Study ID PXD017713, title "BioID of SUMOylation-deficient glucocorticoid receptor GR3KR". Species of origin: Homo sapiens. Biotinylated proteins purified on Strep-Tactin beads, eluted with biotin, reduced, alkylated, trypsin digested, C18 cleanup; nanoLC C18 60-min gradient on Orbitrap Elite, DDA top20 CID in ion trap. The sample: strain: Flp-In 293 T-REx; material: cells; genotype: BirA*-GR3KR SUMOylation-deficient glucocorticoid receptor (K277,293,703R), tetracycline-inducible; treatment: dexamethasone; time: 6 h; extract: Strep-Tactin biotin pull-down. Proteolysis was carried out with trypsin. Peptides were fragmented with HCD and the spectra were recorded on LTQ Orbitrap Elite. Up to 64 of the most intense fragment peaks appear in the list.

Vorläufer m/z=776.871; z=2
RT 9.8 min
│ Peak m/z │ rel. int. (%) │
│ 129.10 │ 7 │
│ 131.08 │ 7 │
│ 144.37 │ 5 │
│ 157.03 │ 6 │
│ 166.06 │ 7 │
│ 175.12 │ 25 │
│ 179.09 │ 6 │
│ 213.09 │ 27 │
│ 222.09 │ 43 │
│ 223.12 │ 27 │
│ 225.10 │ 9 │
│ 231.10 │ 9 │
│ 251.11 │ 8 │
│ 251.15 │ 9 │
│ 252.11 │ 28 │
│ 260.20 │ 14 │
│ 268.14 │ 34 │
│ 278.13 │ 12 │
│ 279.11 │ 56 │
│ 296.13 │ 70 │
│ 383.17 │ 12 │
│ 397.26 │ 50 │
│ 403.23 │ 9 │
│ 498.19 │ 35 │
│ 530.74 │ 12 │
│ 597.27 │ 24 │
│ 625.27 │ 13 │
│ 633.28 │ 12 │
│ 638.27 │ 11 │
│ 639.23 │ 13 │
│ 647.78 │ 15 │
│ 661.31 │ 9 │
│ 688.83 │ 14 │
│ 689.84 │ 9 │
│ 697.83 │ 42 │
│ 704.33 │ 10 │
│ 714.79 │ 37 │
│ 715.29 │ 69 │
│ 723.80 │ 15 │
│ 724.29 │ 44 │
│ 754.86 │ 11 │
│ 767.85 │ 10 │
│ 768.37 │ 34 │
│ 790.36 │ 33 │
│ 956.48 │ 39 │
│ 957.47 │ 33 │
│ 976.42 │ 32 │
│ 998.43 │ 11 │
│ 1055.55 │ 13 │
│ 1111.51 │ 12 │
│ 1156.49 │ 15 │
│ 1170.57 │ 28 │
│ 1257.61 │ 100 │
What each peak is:
y2 260.20
y3 397.26
y8 956.48
y9 1055.55
y10 1170.57
y11 1257.61
y12(2+) 697.83
b2 296.13
b3 383.17
b4 498.19
b5 597.27
b10 1156.49
y1-H2O 129.10
y12-H2O(2+) 688.83
b2-H2O 278.13
b11-H2O(2+) 638.27
a1 131.08
a2 268.14
p-H2O(2+) 767.85
p-NH3(2+) 768.37
int(HS) 225.10
int(HL) 251.15
First choice: [Carbamidomethyl]-THSDVSSEQQHLK
Est. probability: 45%
Other possibilities: TH[Carbamidomethyl]SDVSSEQQHLK (confidence 30%)
The fragments leave the site open.